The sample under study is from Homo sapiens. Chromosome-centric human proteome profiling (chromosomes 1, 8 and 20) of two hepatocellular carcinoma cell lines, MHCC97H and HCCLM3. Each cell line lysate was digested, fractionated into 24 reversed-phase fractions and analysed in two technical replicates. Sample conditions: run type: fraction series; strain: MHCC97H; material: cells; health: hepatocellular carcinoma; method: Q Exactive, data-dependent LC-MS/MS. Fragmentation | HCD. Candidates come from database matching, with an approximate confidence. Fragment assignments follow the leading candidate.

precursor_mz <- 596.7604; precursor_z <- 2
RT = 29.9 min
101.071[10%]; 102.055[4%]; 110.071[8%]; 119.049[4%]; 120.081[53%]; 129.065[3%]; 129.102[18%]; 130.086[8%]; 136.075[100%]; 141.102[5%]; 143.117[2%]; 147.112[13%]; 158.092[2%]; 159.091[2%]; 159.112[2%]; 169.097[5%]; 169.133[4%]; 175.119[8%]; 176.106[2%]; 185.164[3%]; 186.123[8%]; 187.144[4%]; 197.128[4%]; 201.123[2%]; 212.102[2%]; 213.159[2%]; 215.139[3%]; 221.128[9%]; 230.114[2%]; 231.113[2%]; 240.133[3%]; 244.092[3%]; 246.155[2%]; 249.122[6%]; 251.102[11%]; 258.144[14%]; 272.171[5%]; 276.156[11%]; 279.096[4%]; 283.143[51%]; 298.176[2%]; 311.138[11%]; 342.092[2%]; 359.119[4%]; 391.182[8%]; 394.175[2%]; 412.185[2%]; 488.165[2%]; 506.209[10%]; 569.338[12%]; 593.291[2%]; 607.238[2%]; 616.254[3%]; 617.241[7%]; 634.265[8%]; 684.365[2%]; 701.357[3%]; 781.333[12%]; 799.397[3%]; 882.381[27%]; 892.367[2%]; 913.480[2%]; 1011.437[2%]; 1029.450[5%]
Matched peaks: 147.112 (y1 +K); 276.156 (y2 +E); 391.182 (y3 +D); 506.209 (y4 +D); 634.265 (y5 +Q); 781.333 (y6 +F); 882.381 (y7 +T); 1029.450 (y8 +F); 311.138 (b2 +YF); 412.185 (b3 +T); 129.102 (y1-H2O); 130.086 (y1-NH3); 258.144 (y2-H2O); 616.254 (y5-H2O); 617.241 (y5-NH3); 1011.437 (y8-H2O); 394.175 (b3-H2O); 283.143 (a2); 221.128 (internal FT-CO); 231.113 (internal FT-H2O); 244.092 (internal QD); 249.122 (internal FT); 359.119 (internal QDD); 488.165 (internal QDDE); 101.071 (Q immonium); 102.055 (E immonium); 120.081 (F immonium); 136.075 (Y immonium)
Interpretation: YFTFQDDEK, very high
Formula: C55H73N11O19 | Bond coverage: 8 of 8 | Measured neutral mass: 1191.506 Da | Order taken from the database: none